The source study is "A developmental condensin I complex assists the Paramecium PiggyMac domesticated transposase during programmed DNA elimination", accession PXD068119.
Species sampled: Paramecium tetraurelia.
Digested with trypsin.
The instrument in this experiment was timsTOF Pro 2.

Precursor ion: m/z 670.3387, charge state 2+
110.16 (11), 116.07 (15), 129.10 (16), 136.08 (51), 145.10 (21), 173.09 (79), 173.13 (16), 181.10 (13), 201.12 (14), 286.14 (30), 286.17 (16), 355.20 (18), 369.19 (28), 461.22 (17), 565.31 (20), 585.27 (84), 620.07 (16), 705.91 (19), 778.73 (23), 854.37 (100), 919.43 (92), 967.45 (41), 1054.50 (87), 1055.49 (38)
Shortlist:
  TALSIC(cam)ELNYR [very strong, 99%]
Chemical formula: C57H94N16O19S | Monoisotopic mass: 1338.6602 Da | Precursor error: +2.0 ppm | Cleavages seen: 5 of 10 | Protein's organism: Paramecium tetraurelia
Annotated peaks:
565.31 y4
854.37 y6
967.45 y7
1054.50 y8
173.09 b2
286.17 b3
355.20 b4-H2O
145.10 a2
173.13 internal LS-CO
201.12 internal LS
136.08 imm Y